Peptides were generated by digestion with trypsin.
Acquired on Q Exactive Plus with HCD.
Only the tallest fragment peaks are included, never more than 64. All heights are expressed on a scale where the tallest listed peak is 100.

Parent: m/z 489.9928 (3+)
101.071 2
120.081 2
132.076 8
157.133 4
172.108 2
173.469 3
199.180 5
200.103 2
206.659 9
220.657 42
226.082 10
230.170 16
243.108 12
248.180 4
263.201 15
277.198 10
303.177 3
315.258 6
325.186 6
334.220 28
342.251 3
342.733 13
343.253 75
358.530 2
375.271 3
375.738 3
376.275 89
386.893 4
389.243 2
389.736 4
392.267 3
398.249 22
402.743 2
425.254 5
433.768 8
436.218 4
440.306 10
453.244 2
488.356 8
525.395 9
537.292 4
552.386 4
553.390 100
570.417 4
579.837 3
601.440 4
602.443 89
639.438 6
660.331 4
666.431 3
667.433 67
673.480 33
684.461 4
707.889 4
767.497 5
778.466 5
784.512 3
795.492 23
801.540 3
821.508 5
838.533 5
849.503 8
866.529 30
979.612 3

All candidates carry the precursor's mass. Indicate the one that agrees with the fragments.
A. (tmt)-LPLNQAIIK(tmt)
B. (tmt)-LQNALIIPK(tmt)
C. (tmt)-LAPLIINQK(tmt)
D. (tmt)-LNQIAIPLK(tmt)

The peptide is (tmt)-LPLNQAIIK(tmt) (A). Matched b and y ions by option: 11 for A, 2 for B, 2 for C and 3 for D.

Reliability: very strong, 99%
Interpreted peaks:
m/z 101.071: imm Q
m/z 172.108: internal-QA-CO
m/z 200.103: internal-QA
m/z 230.170: tag ion
m/z 243.108: internal-NQ
m/z 315.258: a1
m/z 325.186: internal-PLN
m/z 343.253: b1
m/z 376.275: y1
m/z 440.306: b2
m/z 453.244: internal-PLNQ
m/z 525.395: a3
m/z 553.390: b3
m/z 602.443: y3
m/z 639.438: a4
m/z 667.433: b4
m/z 673.480: y4
m/z 767.497: a5
m/z 778.466: b5-NH3
m/z 784.512: y5-NH3
m/z 795.492: b5
m/z 801.540: y5
m/z 838.533: a6
m/z 849.503: b6-NH3
m/z 866.529: b6
m/z 979.612: b7